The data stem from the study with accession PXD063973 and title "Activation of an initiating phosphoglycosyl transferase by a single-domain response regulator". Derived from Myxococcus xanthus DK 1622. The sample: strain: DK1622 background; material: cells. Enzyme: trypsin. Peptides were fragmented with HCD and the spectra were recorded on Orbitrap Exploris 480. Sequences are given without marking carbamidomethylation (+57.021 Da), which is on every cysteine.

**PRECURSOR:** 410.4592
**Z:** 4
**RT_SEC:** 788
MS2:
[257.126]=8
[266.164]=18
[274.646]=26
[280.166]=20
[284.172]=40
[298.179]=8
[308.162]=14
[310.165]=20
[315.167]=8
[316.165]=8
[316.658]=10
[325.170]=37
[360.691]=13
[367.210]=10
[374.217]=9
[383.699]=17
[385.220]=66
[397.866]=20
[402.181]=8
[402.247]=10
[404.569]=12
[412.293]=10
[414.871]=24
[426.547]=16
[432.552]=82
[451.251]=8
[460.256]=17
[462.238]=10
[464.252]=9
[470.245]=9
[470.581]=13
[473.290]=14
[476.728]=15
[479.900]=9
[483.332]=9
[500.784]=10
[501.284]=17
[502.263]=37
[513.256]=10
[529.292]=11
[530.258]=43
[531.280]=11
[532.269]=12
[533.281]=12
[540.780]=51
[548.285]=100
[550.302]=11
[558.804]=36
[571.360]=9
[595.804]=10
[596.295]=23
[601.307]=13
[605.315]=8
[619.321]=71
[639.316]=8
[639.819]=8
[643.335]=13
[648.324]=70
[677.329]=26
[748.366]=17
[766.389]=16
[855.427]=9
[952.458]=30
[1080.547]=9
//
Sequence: ETISQKGEFAYTHK
How sure: confident, 99%
Modified residues: none; Elemental formula: C73H111N19O24; Mass error: +1.7 ppm; Explained intensity: 58%; Protein's organism: Myxococcus xanthus; Measured neutral mass: 1637.808 Da
Peak annotations: y4 (548.285) | y11^3+ (432.552) | y5 (619.321) | y11^2+ (648.324) | y3 (385.220) | y9^2+ (540.780) | y2 (284.172) | y8 (952.458) | y4^2+ (274.646) | y10-17^2+ (596.295) | y5^2+ (310.165) | y2-18 (266.164) | y6^2+ (383.699) | y6 (766.389) | y8^2+ (476.728) | y5-18 (601.307) | y12^3+ M+1 (470.581) | y9-17^2+ (532.269) | y10-18^2+ (595.804) | internal-KGEF (462.238) | y3-18 (367.210) | y12^3+ (470.245) | b8-18 (855.427) | y9 (1080.547) | internal-YTH (402.181) | y11-17^2+ (639.819) | y11-18^2+ (639.316) | internal-KGE (315.167)